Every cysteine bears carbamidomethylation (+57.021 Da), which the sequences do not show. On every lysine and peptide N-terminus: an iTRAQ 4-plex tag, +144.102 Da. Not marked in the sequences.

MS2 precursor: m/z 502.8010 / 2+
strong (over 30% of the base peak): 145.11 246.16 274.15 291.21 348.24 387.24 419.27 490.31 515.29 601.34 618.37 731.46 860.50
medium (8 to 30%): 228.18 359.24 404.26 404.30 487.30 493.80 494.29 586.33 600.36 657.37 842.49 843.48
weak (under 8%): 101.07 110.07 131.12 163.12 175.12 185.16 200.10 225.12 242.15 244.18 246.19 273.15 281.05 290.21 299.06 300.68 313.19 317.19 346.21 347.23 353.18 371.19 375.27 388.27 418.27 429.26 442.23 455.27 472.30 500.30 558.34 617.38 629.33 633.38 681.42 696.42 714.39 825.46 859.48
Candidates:
1) ELQAAGK: confident
Modifications: only the fixed ones; Matched intensity: 80%; Cleavages seen: 6 of 6; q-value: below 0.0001; Precursor neutral mass: 1003.587 Da
Annotation:
101.07 imm Q
145.11 intact tag
200.10 internal QA
242.15 internal LQ
246.16 a1
274.15 b1
291.21 y1
313.19 internal LQA
348.24 y2
359.24 a2
387.24 b2
419.27 y3
472.30 y4-H2O
487.30 a3
490.31 y4
493.80 parent-H2O^2
494.29 parent-NH3^2
515.29 b3
558.34 a4
586.33 b4
601.34 y5-NH3
618.37 y5
657.37 b5
714.39 b6
731.46 y6

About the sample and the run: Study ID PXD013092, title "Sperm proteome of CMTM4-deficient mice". The sample analysed here came from Mus musculus. Recorded for this sample: material: sperm; itraq mix: Cmtm4 knockout and wild type. The protease used was trypsin. The experiment used Q Exactive as its mass spectrometer.